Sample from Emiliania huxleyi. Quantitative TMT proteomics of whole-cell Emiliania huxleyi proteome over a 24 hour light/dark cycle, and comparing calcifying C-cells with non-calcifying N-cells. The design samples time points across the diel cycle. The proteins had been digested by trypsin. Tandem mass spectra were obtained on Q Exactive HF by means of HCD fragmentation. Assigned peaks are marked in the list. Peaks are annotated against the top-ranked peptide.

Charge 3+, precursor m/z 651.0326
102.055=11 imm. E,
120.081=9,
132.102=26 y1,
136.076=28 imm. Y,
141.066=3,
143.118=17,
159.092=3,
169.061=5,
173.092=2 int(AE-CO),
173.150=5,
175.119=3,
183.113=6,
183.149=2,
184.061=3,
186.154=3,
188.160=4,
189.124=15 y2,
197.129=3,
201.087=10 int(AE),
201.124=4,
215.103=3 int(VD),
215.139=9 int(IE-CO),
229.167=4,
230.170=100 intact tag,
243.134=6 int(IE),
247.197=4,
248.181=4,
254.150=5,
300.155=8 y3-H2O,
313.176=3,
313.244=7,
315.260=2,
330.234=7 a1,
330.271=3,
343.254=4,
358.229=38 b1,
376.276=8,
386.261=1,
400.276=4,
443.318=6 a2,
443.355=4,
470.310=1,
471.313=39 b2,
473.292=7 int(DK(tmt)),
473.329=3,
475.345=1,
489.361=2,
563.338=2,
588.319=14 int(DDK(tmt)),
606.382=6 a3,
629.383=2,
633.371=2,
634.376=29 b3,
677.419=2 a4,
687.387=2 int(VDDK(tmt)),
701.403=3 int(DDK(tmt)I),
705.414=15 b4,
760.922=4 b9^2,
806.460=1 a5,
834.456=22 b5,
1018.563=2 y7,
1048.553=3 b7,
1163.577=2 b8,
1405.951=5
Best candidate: (tmt)-QLYAEVDDK(tmt)IEGL
Probability: 99%
Modifications: a TMT 6/10/11-plex tag on the N-terminus and a TMT 6/10/11-plex tag on K9
Elemental formula: C82[13C]8H145N17[15N]2O28
Error: +2.3 ppm
Explained intensity: 75%
Cleavages seen: 11 of 12